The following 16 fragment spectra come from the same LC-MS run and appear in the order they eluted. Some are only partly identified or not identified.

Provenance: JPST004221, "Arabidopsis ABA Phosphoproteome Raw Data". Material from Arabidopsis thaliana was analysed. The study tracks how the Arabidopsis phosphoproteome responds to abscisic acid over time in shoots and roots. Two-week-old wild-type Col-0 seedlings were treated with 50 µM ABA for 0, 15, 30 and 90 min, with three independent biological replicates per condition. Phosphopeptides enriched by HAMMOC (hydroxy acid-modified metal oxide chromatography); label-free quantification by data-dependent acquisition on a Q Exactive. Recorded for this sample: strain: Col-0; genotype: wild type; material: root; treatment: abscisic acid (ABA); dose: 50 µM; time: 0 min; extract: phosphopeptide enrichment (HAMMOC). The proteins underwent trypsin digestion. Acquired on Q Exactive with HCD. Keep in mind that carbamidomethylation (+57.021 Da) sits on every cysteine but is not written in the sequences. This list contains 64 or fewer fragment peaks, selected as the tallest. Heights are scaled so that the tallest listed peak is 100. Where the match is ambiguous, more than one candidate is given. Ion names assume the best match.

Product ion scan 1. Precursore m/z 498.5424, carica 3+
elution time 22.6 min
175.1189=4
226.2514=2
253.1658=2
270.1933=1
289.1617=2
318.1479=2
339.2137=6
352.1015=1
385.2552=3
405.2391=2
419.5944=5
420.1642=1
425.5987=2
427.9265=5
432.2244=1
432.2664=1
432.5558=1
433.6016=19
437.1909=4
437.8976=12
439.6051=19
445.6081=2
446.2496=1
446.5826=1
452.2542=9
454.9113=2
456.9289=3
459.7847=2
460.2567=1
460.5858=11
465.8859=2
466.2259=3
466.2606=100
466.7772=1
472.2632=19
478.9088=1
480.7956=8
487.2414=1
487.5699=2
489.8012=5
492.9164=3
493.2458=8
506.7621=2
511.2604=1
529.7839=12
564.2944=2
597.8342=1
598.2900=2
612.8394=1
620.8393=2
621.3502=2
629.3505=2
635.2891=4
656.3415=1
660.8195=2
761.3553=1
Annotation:
175.1189	y1
289.1617	y3
318.1479	y7-98^2
465.8859	precursor-98^3
493.2458	b4-18
511.2604	b4
598.2900	b5
635.2891	y7-98
761.3553	b6
Ranked matches:
1. RPEQSYGS(ph)GYGGR (confidence 90%)
Cleavages seen: 5 of 12

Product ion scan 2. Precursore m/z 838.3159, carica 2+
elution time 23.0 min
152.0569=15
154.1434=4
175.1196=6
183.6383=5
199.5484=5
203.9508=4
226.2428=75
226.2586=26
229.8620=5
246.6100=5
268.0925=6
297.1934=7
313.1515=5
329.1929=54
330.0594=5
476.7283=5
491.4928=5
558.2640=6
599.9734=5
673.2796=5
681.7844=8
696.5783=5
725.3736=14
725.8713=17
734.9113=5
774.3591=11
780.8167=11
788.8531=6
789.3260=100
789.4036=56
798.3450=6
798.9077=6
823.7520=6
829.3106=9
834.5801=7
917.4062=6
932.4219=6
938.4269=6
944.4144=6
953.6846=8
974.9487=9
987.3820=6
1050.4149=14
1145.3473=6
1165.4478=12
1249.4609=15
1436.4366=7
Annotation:
175.1196	y1
329.1929	y3
558.2640	y5
681.7844	y12-98^2
789.3260	precursor-98^2
829.3106	precursor-18^2
1050.4149	y9
1165.4478	y10
1249.4609	b11-98
Ranked matches:
1. SQS(ph)KDFDDDNDPGR (confidence 65%)
2. S(ph)QSKDFDDDNDPGR (confidence 35%)

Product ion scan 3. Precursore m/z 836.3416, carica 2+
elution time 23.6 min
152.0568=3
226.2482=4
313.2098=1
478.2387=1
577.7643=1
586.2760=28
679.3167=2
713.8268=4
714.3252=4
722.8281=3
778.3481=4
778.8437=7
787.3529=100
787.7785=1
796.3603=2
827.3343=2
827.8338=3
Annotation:
313.2098	b2
478.2387	b7^2
577.7643	b9-17^2
586.2760	b9^2
679.3167	b10^2
713.8268	b11-98^2
714.3252	b11-98^2 13C
787.3529	precursor-98^2
827.3343	precursor-18^2
827.8338	precursor-17^2
Ranked matches:
1. RREEQQQTDWS(ph)E (confidence 90%)
Cleavages seen: 4 of 11

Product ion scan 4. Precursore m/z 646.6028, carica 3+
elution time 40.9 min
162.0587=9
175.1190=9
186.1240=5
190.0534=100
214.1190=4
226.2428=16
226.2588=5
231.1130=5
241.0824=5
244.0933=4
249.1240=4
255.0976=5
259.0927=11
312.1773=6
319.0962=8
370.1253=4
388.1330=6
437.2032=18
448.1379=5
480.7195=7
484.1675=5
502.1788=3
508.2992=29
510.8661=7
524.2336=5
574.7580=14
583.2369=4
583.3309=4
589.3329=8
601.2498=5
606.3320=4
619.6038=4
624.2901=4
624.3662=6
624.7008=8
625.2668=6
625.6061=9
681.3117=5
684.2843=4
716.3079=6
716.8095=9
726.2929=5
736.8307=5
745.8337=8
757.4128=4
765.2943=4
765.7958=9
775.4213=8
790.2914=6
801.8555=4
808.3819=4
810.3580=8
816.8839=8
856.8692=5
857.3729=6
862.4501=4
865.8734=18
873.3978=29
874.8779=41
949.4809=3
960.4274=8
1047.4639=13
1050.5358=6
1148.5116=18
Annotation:
162.0587	a1
175.1190	y1
186.1240	int. NV-28
190.0534	b1
214.1190	int. NV
241.0824	int. EE-18
244.0933	int. EN
255.0976	b2-64
259.0927	int. EE
312.1773	y2
319.0962	b2
370.1253	int. EEE-18
388.1330	int. EEE
437.2032	y7^2
448.1379	b3
480.7195	y8^2
502.1788	int. EEEN
508.2992	y4
524.2336	y9^2
574.7580	y10^2
624.2901	y11^2
625.2668	precursor-64^3
625.6061	precursor-64^3 13C
681.3117	y12^2
726.2929	b6-64
736.8307	y13-18^2
745.8337	y13^2
775.4213	y7-98
790.2914	b6
810.3580	y14^2
862.4501	y8-98
865.8734	y15-18^2
873.3978	y7
874.8779	y15^2
949.4809	y9-98
960.4274	y8
1047.4639	y9
1050.5358	y10-98
1148.5116	y10
Ranked matches:
1. (ac)-M(ox)EEENVTSSPST(ph)PVHR (confidence 75%)
2. (ac)-M(ox)EEENVTSSPS(ph)TPVHR (confidence 25%)

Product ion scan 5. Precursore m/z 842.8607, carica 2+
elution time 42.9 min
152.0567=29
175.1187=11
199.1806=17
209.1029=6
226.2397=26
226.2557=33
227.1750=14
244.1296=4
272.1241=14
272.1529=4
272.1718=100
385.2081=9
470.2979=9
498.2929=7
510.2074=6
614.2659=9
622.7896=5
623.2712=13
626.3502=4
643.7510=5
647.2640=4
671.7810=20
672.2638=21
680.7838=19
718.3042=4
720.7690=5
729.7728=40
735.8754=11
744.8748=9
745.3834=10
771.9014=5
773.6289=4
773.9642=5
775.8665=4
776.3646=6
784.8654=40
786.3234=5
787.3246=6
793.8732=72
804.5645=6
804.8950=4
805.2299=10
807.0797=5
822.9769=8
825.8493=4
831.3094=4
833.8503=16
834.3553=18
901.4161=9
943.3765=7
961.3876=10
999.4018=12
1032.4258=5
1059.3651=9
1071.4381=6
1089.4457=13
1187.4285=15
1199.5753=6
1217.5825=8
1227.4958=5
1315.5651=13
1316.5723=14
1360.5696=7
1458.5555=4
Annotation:
175.1187	y1
199.1806	a2
209.1029	int. AH
227.1750	b2
272.1241	int. DGV
272.1718	y2
385.2081	int. LDGV
470.2979	a5
498.2929	b5
510.2074	y4
623.2712	y13-98^2
626.3502	b7
643.7510	y12^2
647.2640	y5
672.2638	y13^2
680.7838	y14-98^2
718.3042	y6
720.7690	y14-18^2
729.7728	y14^2
786.3234	y15^2
787.3246	y7-98
793.8732	precursor-98^2
833.8503	precursor-18^2
834.3553	precursor-17^2
961.3876	y9-98
1032.4258	y10-98
1059.3651	y9
1089.4457	y11-98
1187.4285	y11
1315.5651	b14-98
1316.5723	b14-98 13C
1360.5696	y14-98
1458.5555	y14
Ranked matches:
1. LLDGVGASSS(ph)AHGT(ph)PR (confidence 85%)
2. LLDGVGASS(ph)SAHGT(ph)PR (confidence 10%)
3. LLDGVGAS(ph)SSAHGT(ph)PR (confidence 5%)
Cleavages seen: 11 of 15

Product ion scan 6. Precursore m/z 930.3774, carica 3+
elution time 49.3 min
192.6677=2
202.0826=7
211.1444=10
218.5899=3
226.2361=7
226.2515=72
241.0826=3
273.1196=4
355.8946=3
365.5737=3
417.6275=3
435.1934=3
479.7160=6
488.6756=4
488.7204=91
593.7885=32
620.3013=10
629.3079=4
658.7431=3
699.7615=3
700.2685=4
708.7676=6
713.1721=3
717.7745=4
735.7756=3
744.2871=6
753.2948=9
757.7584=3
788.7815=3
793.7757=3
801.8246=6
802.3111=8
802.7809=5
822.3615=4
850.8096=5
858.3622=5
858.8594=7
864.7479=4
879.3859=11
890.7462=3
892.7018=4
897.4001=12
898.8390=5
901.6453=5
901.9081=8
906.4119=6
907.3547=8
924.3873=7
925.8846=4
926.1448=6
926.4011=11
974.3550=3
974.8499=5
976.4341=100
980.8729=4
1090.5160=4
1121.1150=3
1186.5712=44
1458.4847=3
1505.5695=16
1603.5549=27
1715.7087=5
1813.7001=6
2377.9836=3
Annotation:
202.0826	b2
211.1444	int. PL
273.1196	b3
479.7160	y10-18^2
488.7204	y10^2
593.7885	y12^2
620.3013	y6
629.3079	y13^2
717.7745	b14-98^2
753.2948	b15-98^2
757.7584	b14-18^2
793.7757	b15-17^2
801.8246	b16-98^2
822.3615	y8
850.8096	b16^2
858.3622	b17-98^2
858.8594	b17-98^2 13C
879.3859	y9
898.8390	b17-17^2
907.3547	b17^2
976.4341	y10
1186.5712	y12
1505.5695	b15-98
1603.5549	b15
1715.7087	b17-98
1813.7001	b17
Ranked matches:
1. SNATSEDHDYS(ph)TSGAPLPGSDSAEASR (confidence 30%)
2. SNATSEDHDYSTS(ph)GAPLPGSDSAEASR (confidence 20%)
3. SNATS(ph)EDHDYSTSGAPLPGSDSAEASR (confidence 15%)
4. SNAT(ph)SEDHDYSTSGAPLPGSDSAEASR (confidence 10%)

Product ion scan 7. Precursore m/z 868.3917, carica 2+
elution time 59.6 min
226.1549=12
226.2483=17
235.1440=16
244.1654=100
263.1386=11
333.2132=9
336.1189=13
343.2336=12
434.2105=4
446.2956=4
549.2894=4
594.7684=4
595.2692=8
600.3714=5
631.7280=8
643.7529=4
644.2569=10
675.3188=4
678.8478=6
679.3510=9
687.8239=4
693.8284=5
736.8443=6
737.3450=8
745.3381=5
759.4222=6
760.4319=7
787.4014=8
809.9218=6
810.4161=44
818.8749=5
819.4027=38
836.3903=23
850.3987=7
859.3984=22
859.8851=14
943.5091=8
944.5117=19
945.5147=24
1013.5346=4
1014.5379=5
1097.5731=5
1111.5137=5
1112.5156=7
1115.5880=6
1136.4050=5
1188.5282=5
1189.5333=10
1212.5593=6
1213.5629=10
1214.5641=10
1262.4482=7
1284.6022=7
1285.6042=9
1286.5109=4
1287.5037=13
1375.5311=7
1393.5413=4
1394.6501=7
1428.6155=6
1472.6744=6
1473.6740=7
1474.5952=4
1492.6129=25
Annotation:
226.1549	y2-18
244.1654	y2
343.2336	y3
600.3714	y6
631.7280	b11-18^2
687.8239	y12^2
745.3381	y13^2
819.4027	precursor-98^2
836.3903	precursor-64^2
1136.4050	b9
1262.4482	b11-18
1375.5311	b12-18
1393.5413	b12
1428.6155	b13-64
1474.5952	b13-18
1492.6129	b13
Ranked matches:
1. VM(ox)DHNS(ph)ENLGSIVPK (confidence 90%)
Cleavages seen: 5 of 14

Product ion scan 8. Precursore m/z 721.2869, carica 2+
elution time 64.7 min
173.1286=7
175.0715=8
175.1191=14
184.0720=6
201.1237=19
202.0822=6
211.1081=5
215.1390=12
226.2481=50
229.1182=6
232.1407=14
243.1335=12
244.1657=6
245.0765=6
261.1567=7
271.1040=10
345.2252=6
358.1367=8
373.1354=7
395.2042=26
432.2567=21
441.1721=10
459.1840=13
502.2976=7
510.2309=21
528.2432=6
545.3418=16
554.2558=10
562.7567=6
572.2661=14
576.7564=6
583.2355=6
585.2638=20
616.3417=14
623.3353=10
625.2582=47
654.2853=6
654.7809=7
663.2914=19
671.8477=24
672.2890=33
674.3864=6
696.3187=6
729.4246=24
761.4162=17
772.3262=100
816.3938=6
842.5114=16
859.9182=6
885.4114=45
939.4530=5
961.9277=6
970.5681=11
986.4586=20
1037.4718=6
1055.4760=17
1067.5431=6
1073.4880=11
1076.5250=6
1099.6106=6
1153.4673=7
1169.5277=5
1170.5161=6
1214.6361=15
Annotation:
175.0715	b2
175.1191	y1
184.0720	int. SN-18
202.0822	int. SN
215.1390	int. TL
232.1407	y2
271.1040	b3-18
358.1367	b4-98
395.2042	y3
459.1840	b5-98
510.2309	y4
528.2432	y9-98^2
572.2661	b6-98
585.2638	y10-98^2
625.2582	y5
772.3262	y6
885.4114	y7
986.4586	y8
1055.4760	y9-98
1153.4673	y9
1169.5277	y10-98
Ranked matches:
1. SSNS(ph)TLFDDYGR (confidence 99%)
Cleavages seen: 10 of 11
Looks chimeric with: EVDEQILNIQNK (2+), giving b2 229.1182, y2 261.1567, y4 502.2976, y5 616.3417, y6 729.4246, y7 842.5114, y8 970.5681, y9 1099.6106, y10 1214.6361

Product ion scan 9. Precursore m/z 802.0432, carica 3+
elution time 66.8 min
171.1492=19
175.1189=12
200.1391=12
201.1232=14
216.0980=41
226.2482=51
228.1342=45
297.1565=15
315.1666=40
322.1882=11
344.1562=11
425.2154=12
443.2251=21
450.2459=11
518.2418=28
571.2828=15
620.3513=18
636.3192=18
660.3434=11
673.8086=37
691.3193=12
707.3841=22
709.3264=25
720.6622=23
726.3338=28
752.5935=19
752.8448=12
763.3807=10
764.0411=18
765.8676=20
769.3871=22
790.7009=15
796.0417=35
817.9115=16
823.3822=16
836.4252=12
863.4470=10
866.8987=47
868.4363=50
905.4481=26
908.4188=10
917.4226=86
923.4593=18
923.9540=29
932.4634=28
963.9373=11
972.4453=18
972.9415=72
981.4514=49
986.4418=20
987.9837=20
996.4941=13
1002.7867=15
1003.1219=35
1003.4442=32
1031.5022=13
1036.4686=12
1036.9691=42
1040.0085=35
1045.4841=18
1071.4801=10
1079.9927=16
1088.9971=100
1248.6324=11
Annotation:
175.1189	y1
200.1391	a3
201.1232	int. IS
216.0980	int. SQ
228.1342	b3
297.1565	b4-18
315.1666	b4
322.1882	y2
344.1562	int. SQQ
425.2154	b5-18
443.2251	b5
450.2459	y3
571.2828	b6
620.3513	y5
660.3434	y12-98^2
673.8086	y11^2
707.3841	y6
709.3264	y12^2
726.3338	y19^3
765.8676	y13^2
769.3871	precursor-98^3
796.0417	precursor-18^3
817.9115	y15-98^2
823.3822	y14^2
836.4252	y7
866.8987	y15^2
868.4363	y16-98^2
905.4481	y8-18
908.4188	y16-18^2
917.4226	y16^2
923.4593	y8
932.4634	y17-98^2
972.4453	y17-18^2
972.9415	y17-17^2
981.4514	y17^2
996.4941	y18-98^2
1036.4686	y18-18^2
1036.9691	y18-17^2
1040.0085	y19-98^2
1045.4841	y18^2
1079.9927	y19-18^2
1088.9971	y19^2
1248.6324	y11-98
Ranked matches:
1. GGISQQTSDLAS(ph)QKSESGLQFR (confidence 60%)
2. GGISQQTSDLASQKS(ph)ESGLQFR (confidence 35%)

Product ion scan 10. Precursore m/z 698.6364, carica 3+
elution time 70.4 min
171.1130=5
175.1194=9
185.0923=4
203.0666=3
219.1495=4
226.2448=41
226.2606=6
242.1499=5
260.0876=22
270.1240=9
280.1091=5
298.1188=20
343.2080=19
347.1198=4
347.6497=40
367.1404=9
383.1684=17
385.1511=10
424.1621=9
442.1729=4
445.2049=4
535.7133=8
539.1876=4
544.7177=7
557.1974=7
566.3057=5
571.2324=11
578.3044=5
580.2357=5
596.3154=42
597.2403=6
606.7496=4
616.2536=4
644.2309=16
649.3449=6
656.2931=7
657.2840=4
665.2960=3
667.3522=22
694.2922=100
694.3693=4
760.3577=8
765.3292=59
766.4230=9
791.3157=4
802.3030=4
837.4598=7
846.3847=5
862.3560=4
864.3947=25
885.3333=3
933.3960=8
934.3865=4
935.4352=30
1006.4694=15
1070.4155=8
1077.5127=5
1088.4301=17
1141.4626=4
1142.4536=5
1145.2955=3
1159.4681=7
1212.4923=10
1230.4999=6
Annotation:
171.1130	int. AV
175.1194	y1
185.0923	int. PS
203.0666	int. DS
242.1499	int. AAV
260.0876	int. SGD
270.1240	a2
280.1091	b2-18
298.1188	b2
343.2080	y3
347.1198	int. SGDS
347.6497	y6^2
367.1404	b3-18
383.1684	y7^2
385.1511	b3
424.1621	b4-18
442.1729	b4
539.1876	b5-18
557.1974	b5
596.3154	y6-98
597.2403	y5
644.2309	b6
667.3522	y7-98
694.2922	y6
765.3292	y7
766.4230	y8-98
802.3030	b8
837.4598	y9-98
846.3847	y8-18
864.3947	y8
885.3333	b9-18
935.4352	y9
1006.4694	y10
1070.4155	b11-18
1077.5127	y11
1088.4301	b11
1141.4626	b12-18
1159.4681	b12
1212.4923	b13-18
1230.4999	b13
Ranked matches:
1. (pyro)-QWSGDSGTTNAAAVAPSS(ph)PAR (confidence 85%)
2. (pyro)-QWSGDSGTTNAAAVAPS(ph)SPAR (confidence 10%)
Cleavages seen: 15 of 20

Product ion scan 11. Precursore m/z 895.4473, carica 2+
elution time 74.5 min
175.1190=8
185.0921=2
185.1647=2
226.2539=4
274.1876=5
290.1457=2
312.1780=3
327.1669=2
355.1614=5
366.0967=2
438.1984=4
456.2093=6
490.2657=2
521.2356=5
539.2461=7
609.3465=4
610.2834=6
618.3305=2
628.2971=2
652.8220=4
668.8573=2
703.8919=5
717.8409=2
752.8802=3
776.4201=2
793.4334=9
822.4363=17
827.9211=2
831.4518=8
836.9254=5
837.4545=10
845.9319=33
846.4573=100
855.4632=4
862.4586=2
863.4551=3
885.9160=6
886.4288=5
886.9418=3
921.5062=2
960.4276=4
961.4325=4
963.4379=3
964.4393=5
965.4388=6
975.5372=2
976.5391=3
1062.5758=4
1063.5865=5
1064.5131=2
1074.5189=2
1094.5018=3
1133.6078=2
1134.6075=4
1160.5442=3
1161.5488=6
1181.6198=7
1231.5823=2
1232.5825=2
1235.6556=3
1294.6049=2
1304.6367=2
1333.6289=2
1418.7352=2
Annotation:
175.1190	y1
185.0921	int. PS
274.1876	y2
355.1614	b4-18
490.2657	y4
539.2461	y9-17^2
652.8220	y11^2
703.8919	y13-98^2
752.8802	y13^2
846.4573	precursor-98^2
886.9418	precursor-17^2
1094.5018	y9
1304.6367	y11
1418.7352	b14-98
Ranked matches:
1. AVDSLPLPRPSS(ph)SEVR (confidence 50%)
2. AVDSLPLPRPS(ph)SSEVR (confidence 35%)
3. AVDSLPLPRPSSS(ph)EVR (confidence 5%)

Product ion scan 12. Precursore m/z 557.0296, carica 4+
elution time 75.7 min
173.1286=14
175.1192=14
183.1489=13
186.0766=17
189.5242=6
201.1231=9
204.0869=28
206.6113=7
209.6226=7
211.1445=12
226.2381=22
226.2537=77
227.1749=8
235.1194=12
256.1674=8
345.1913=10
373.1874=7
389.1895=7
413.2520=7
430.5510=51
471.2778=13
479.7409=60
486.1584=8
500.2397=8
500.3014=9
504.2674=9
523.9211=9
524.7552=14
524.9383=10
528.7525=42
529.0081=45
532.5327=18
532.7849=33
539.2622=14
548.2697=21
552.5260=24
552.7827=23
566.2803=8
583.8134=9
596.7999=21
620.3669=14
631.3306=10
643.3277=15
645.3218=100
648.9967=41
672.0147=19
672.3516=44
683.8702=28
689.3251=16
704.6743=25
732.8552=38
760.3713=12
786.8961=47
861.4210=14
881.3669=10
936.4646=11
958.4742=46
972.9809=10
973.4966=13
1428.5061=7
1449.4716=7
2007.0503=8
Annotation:
175.1192	y1
183.1489	a2
211.1445	b2
235.1194	int. PH
430.5510	y11^3
479.7409	y8^2
524.9383	y14^3
532.5327	precursor-98^4
532.7849	precursor-98^4 13C
539.2622	y9-18^2
548.2697	y9^2
552.5260	precursor-18^4
596.7999	y10^2
631.3306	y5
645.3218	y11^2
704.6743	y18^3
760.3713	y6
786.8961	y14^2
861.4210	y7
936.4646	b8
958.4742	y8
Ranked matches:
1. LPS(ph)FKPSVPPHPTEGYHVR (confidence 95%)
2. LPSFKPS(ph)VPPHPTEGYHVR (confidence 5%)
Cleavages seen: 11 of 18

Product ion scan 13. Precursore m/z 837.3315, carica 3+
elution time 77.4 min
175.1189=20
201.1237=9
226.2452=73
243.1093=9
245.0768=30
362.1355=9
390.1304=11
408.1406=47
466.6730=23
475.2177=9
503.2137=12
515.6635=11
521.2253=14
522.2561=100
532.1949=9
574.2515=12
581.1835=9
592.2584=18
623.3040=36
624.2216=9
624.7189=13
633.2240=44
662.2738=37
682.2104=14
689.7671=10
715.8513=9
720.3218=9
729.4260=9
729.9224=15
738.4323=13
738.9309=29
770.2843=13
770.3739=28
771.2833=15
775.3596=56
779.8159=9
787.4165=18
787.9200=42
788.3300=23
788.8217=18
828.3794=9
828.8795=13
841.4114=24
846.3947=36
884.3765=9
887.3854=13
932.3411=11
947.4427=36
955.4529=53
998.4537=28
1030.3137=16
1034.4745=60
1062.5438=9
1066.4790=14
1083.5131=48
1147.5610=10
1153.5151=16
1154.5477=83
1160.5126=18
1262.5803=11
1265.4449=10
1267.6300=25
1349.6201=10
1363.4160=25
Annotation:
175.1189	y1
466.6730	b8-98^2
515.6635	b8^2
532.1949	b9-98^2
581.1835	b9^2
633.2240	b11-98^2
662.2738	y5
682.2104	b5
689.7671	b12-98^2
775.3596	y6
828.3794	y7-18
846.3947	y7
932.3411	b8-98
947.4427	y8
1030.3137	b8
1034.4745	y9
1147.5610	y10
1262.5803	y11
1265.4449	b11-98
1349.6201	y12
1363.4160	b11
Ranked matches:
1. (ac)-S(ph)NDKDSM(ox)NMSDLSTALNEEDR (confidence 65%)
2. (ac)-SNDKDS(ph)M(ox)NMSDLSTALNEEDR (confidence 35%)
Looks chimeric with: EDYLAQNAFTPYDK (2+), giving b2 245.0768, b3 408.1406, b4 521.2253, y4 522.2561, b5 592.2584, y5 623.3040, b6 720.3218, y6 770.3739, y7 841.4114, y8 955.4529, y9 1083.5131, b10 1153.5151, y10 1154.5477, y11 1267.6300

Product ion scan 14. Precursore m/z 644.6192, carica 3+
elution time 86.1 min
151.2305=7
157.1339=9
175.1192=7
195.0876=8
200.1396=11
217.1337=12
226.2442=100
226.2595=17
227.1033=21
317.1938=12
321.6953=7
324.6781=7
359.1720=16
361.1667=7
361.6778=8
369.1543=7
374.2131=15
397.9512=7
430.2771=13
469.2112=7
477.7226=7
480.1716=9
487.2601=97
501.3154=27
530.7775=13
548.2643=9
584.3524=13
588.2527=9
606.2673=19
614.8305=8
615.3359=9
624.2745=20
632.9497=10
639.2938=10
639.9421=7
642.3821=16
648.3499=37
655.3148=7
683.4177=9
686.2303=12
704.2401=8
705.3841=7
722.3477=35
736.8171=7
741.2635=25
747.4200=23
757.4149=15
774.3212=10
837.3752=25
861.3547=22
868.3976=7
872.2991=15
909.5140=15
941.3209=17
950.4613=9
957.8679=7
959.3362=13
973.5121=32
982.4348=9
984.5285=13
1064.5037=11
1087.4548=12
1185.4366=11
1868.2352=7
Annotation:
175.1192	y1
227.1033	int. PE
317.1938	y3
324.6781	y6^2
374.2131	y7^2
430.2771	y4
480.1716	b8^2
487.2601	y9^2
501.3154	y5
530.7775	y10^2
584.3524	y6-64
648.3499	y6
683.4177	y7-64
741.2635	b6
747.4200	y7
774.3212	b7-98
861.3547	b8-98
872.2991	b7
909.5140	y9-64
941.3209	b8-18
959.3362	b8
973.5121	y9
1087.4548	b10-98
1185.4366	b10
Ranked matches:
1. KSGS(ph)WDMSPEVM(ox)ALAAR (confidence 55%)
2. KS(ph)GSWDMSPEVM(ox)ALAAR (confidence 45%)

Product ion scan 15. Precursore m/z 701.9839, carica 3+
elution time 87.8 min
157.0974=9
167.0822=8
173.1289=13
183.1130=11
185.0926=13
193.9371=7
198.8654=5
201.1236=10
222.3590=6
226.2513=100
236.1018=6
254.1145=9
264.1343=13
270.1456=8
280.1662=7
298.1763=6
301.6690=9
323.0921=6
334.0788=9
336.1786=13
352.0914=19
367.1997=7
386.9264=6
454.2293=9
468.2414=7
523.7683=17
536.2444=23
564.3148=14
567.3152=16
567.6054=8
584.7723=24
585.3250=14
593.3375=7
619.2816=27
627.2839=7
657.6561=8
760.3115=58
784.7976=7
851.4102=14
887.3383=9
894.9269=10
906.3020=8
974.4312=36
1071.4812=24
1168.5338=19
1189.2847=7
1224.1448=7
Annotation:
157.0974	int. SP-28
167.0822	int. SP-18
173.1289	a2
183.1130	b2-18
185.0926	int. SP
201.1236	b2
270.1456	b3-18
280.1662	int. PSL-18
298.1763	int. PSL
334.0788	int. PSS(ph)-18
352.0914	int. PSS(ph)
367.1997	b4-18
454.2293	b5-18
536.2444	y9^2
567.3152	b6-18
584.7723	y10^2
585.3250	b6
619.2816	y11-98^2
627.2839	y5
760.3115	y13^2
974.4312	y8
1071.4812	y9
1168.5338	y10
Ranked matches:
1. LSSPSLPSS(ph)PPPSYYMGEK (confidence 90%)
Cleavages seen: 6 of 18

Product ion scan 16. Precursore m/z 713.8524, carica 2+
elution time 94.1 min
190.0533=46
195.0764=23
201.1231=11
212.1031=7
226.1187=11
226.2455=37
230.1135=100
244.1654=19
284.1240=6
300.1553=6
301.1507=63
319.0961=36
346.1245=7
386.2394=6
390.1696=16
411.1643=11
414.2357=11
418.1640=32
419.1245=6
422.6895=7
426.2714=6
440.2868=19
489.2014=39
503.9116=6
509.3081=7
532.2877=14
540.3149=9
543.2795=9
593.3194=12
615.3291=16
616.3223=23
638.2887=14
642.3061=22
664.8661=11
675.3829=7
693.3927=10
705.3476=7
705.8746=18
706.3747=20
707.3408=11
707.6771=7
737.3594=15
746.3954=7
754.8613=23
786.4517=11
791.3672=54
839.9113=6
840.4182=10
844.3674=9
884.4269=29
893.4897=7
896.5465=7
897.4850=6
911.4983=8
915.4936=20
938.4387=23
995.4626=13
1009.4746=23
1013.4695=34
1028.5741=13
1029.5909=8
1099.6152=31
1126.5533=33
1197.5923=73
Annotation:
212.1031	b2-18
230.1135	b2
244.1654	y2
284.1240	b3-17
301.1507	b3
386.2394	a4
411.1643	y3
414.2357	b4
426.2714	y4-98
540.3149	y5-98
543.2795	b5
638.2887	y5
664.8661	precursor-98^2
737.3594	y6
786.4517	y7-98
884.4269	y7
915.4936	y8-98
995.4626	y8-18
1013.4695	y8
1028.5741	y9-98
1099.6152	y10-98
1126.5533	y9
1197.5923	y10
Ranked matches:
1. TQALEFVNLS(ph)PK (confidence 99%)
Cleavages seen: 8 of 11